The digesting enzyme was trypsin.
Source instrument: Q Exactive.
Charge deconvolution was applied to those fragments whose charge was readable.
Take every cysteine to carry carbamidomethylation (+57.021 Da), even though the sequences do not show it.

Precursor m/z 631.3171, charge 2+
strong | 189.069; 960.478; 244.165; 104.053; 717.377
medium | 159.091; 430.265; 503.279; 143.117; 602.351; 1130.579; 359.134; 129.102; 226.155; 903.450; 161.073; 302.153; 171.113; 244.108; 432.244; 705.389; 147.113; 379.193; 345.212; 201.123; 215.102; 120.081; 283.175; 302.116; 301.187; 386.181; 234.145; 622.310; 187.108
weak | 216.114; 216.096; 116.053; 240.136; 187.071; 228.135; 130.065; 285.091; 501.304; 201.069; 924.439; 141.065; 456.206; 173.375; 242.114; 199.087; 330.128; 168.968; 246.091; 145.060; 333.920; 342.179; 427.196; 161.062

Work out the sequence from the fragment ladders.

The 2+ precursor ion, m/z 631.3171, has neutral mass 1260.620 Da.

Beginning at water plus a proton (19.018), read the y ions from the C-terminus:
y1 147.113: +128.095 = K
y2 244.165: +97.052 = P
y3 345.212: +101.047 = T
y4 432.244: +87.032 = S
y5 503.279: +71.035 = A
y6 602.351: +99.072 = V
y7 717.377: +115.026 = D
y8 903.450: +186.073 = W
y9 960.478: +57.028 = G
y11 1130.579: +170.101 = a gap (could be A + V, or G + L/I, in either order)
Going from the last y ion to the whole peptide (MH+): 131.05 = M

The b-ion series, read from the N-terminus, with a start of 1.007 (one proton):
b2 189.069: +188.062 = a gap (could be G + M, or S + T, in either order)
b3 302.153: +113.084 = L/I

Between the cleavages of b 189.069 and y 1130.579, by the precursor mass: 57.01 = G

With a calculated mass of 1260.617 Da, MGLGWDVASTPK is the matched peptide. The masses do not tell L from I, so that choice is not read from the ladders.

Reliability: almost certain, 99%
Matched peaks: y1 (147.113); y2 (244.165); y3 (345.212); y4 (432.244); y5 (503.279); y6 (602.351); y7 (717.377); y8 (903.450); y9 (960.478); y11 (1130.579); b2 (189.069); b3 (302.153); y1-18 (129.102); y2-18 (226.155); a2 (161.073); p-18^2 (622.310); int(GL-28) (143.117); int(GL) (171.113); int(DV-28) (187.108); int(DV) (215.102); int(GW-28) (216.114); int(GLG) (228.135); int(GW) (244.108); int(GWD) (359.134); Imm-M (104.053); Imm-W (159.091)